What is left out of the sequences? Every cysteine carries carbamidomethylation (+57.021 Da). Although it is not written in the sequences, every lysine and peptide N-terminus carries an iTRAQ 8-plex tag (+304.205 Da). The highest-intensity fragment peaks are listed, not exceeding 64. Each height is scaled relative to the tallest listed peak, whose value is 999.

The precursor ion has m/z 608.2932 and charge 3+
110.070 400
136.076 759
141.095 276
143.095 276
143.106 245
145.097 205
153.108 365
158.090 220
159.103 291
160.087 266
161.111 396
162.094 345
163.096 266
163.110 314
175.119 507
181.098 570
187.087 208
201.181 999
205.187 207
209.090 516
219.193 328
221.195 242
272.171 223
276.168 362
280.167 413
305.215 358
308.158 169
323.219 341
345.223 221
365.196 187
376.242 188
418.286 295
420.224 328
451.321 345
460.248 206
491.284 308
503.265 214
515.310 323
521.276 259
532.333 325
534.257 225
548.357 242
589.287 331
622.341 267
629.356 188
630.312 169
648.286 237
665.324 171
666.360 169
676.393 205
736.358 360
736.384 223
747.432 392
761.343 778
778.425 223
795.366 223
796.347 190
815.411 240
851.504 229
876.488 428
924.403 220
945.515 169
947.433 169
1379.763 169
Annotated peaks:
y(1)-NH3 158.090
y(1) 175.119
whole tag 305.215
y(3) 345.223
b(1) 418.286
y(4) 460.248
b(2)-NH3 515.310
b(2) 532.333
y(5) 589.287
b(4) 676.393
b(5) 747.432
y(7) 761.343
b(6) 876.488
b(7)-H2O 945.515
y(9) 947.433
Proposed peptide: LNSGAESVGDEDVAR
P(correct): 99%
Modifications: only the fixed ones
Chemical formula: C67[13C]7H123N22[15N]O30
Theoretical neutral mass: 1821.9011 Da
Mass error: -23.8 ppm
Backbone bonds with an ion: 10 of 14
Measured neutral mass: 1821.858 Da

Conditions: Species sampled: Arachis hypogaea. The proteins were cleaved with trypsin. The mass spectrometer was TripleTOF 5600.